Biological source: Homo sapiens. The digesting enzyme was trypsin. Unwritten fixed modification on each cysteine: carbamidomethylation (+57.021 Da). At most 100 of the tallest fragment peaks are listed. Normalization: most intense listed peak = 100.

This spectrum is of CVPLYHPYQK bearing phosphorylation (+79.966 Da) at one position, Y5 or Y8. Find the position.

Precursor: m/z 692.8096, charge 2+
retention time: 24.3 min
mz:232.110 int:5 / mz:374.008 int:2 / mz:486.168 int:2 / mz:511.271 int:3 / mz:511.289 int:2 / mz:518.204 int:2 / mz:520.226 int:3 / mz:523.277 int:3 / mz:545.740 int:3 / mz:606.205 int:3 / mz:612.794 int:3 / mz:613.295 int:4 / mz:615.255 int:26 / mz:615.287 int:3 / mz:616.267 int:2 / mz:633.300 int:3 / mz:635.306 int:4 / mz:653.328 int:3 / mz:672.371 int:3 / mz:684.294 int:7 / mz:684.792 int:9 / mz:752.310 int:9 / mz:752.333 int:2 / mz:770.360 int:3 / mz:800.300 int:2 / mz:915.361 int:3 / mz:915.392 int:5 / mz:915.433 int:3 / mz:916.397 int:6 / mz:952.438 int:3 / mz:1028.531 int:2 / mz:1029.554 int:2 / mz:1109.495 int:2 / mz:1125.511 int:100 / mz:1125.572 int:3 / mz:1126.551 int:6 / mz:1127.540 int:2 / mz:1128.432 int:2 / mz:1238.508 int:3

Y8 carries the modification: CVPLYHPY[Phospho]QK. Agreement with y4 at 615.255, b5 at 633.300 and y5 at 752.310 is found for Y8 but not for Y5.

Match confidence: confident
Identified fragments: a2 at 232.110, y3 at 518.204, internal HPY[Phospho]Q at 606.205, y9++ at 612.794, y9++ iso1 at 613.295, y4 at 615.255, b5-H2O at 615.287, b5 at 633.300, prec-NH3++ at 684.294, prec-NH3++ iso1 at 684.792, y5 at 752.310, b6 at 770.360, y6 at 915.361, y8 at 1125.511, b9 at 1238.508